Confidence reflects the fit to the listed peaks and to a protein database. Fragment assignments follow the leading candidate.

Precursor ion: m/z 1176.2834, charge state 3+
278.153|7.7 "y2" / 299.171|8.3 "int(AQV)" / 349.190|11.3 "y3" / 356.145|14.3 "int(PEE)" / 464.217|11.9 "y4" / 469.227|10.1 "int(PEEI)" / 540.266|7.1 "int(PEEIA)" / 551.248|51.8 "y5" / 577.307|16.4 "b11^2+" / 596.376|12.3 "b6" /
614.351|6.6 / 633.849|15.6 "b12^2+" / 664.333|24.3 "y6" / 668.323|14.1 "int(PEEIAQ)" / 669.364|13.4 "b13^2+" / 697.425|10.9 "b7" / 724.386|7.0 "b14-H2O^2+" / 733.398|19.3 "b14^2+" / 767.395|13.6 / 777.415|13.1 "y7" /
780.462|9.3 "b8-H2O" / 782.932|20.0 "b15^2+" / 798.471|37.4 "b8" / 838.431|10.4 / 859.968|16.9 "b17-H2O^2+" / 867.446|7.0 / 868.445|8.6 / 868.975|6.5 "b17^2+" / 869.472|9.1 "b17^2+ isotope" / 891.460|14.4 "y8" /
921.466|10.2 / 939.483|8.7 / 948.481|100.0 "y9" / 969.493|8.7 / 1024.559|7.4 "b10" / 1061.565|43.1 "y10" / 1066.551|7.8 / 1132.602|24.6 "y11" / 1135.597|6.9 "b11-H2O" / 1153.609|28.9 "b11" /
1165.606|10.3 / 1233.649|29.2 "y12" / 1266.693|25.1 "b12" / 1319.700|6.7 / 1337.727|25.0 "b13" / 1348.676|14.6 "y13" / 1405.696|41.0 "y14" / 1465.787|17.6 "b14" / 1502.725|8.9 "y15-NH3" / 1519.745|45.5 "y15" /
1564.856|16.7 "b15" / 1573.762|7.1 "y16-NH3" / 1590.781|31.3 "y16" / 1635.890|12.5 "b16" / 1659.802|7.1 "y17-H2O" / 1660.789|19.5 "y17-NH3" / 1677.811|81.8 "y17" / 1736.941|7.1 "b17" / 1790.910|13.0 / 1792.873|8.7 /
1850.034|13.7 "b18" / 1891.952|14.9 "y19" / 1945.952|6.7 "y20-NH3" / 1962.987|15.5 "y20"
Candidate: ALSKPVTTPEEIAQVATISANGDTAIGNLISDAMK
Posterior probability: 0.99
Molecular formula: C151H256N40O54S
Calculated monoisotopic mass: 3525.8236 Da
Precursor mass error: +1.3 ppm
Explained intensity: 90%
Neutral mass: 3525.828 Da

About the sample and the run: Organism: Nasonia vitripennis. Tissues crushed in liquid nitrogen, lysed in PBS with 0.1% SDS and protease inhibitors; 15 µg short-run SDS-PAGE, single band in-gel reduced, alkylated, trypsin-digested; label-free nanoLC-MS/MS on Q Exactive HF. Protease for the digest: trypsin. MS/MS acquired on Q Exactive HF.